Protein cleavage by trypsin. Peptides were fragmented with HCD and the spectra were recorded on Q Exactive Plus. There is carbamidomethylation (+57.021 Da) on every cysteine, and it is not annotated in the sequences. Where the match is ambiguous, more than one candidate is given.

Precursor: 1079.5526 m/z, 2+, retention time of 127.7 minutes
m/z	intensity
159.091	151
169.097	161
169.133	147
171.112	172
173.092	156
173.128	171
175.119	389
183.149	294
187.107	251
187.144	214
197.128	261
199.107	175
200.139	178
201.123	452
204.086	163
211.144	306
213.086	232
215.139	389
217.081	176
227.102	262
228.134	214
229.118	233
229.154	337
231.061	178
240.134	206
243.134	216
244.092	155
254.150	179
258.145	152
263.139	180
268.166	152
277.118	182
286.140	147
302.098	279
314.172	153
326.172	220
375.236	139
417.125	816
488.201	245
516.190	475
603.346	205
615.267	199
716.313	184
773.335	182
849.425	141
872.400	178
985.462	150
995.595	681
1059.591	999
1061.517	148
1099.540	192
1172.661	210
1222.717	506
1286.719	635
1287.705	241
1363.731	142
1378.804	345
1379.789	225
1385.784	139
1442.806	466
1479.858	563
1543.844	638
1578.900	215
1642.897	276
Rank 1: DDADVVTGVNLPM(ox)VIEVLSR (99%)
Modified residues: oxidation on M13; Mass error: -3.7 ppm; Explained intensity: 56%; Order not fixed by the main ion series: P12-I15, E16-V17, L18-S19
Peak assignments:
y1 175.119
b2 231.061
int. VTG-H2O 240.134
int. VTG 258.145
int. ADV 286.140
b3 302.098
int. DVV 314.172
y3 375.236
b4 417.125
a5 488.201
b5 516.190
y5 603.346
b6 615.267
b7 716.313
b8 773.335
b9 872.400
y9-CH4SO 995.595
y9 1059.591
b11 1099.540
y10 1172.661
y11-CH4SO 1222.717
y11 1286.719
y13-CH4SO 1378.804
y12 1385.784
y13 1442.806
y14-CH4SO 1479.858
y14 1543.844
y15 1642.897